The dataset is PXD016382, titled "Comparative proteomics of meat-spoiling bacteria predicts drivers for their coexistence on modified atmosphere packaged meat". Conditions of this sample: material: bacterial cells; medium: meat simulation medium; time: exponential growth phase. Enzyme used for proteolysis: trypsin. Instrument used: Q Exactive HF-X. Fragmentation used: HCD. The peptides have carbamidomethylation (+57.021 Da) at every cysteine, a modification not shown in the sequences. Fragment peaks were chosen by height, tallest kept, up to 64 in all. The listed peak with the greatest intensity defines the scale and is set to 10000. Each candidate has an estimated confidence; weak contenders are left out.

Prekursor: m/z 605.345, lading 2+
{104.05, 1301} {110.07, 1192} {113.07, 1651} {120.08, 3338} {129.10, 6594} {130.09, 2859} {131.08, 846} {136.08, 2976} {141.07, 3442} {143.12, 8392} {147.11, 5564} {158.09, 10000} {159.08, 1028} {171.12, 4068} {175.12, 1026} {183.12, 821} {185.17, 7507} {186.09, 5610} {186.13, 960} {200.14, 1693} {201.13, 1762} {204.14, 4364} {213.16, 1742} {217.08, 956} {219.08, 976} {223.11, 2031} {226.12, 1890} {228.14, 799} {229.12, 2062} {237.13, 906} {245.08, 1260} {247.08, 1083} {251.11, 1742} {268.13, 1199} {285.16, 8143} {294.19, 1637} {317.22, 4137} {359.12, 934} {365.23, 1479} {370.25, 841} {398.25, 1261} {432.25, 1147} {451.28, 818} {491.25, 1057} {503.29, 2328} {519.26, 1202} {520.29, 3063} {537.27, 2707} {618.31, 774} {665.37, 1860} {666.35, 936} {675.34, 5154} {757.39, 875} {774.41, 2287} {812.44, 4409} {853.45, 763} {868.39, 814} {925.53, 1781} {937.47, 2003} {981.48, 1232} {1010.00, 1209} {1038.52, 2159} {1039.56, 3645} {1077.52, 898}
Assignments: 147.11 (y1), 294.19 (y2), 365.23 (y3), 537.27 (y5), 665.37 (y6), 812.44 (y7), 925.53 (y8), 520.29 (y9++), 171.12 (b2), 285.16 (b3), 398.25 (b4), 129.10 (y1-H2O), 130.09 (y1-NH3), 519.26 (y5-H2O), 268.13 (b3-NH3), 143.12 (a2), 370.25 (a4), 120.08 (imm F)
Best candidate: AVNLFKGDAFK (very strong, 99%)
Modifications: none; Monoisotopic mass: 1208.6554 Da; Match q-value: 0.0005; Protein: Cysteine desulfurase (CKN69_11450, A0A2R8A114); Organism: Carnobacterium divergens
Likely co-fragmented peptide: NAVIDEDSKVGHLTYVGDADLGK, 4+, precursor 604.81. Ions: 186.09 (b2), 204.14 (y2), 317.22 (y3), 432.25 (y4), 503.29 (y5), 618.31 (y6), 675.34 (y7), 774.41 (y8), 937.47 (y9), 1038.52 (y10)